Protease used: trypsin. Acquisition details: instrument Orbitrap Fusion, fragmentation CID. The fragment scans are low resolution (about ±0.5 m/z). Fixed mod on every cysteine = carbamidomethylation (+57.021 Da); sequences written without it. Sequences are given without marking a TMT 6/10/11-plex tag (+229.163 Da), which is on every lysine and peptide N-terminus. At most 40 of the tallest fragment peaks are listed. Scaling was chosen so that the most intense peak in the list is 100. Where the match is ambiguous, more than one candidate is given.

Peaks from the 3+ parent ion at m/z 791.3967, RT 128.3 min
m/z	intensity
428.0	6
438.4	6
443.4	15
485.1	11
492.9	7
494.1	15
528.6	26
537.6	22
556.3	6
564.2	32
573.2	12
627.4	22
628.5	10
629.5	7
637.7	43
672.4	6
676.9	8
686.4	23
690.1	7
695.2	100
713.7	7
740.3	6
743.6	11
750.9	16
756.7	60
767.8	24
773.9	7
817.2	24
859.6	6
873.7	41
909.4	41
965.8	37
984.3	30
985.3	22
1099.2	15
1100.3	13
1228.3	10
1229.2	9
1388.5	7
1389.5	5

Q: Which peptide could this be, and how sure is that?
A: AHFSISNSAEDPFIAIHAES - 0.99

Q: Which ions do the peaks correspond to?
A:
| m/z | ion |
|---|---|
| 492.9 | y9^2+ |
| 494.1 | b7^2+ |
| 537.6 | b8^2+ |
| 556.3 | y5 |
| 573.2 | b9^2+ |
| 637.7 | b10^2+ |
| 672.4 | b4 |
| 695.2 | b11^2+ |
| 740.3 | y7 |
| 743.6 | b12^2+ |
| 750.9 | y14^2+ |
| 756.7 | b19^3+ |
| 817.2 | b13^2+ |
| 873.7 | b14^2+ |
| 909.4 | b15^2+ |
| 965.8 | b16^2+ |
| 984.3 | y9 |
| 985.3 | y9 isotope |
| 1099.2 | y10 |
| 1100.3 | y10 isotope |
| 1228.3 | y11 |
| 1229.2 | y11 isotope |
| 1388.5 | b11 |
| 1389.5 | b11 isotope |

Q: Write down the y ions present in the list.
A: y5, y7, y9, y10, y11 and y14.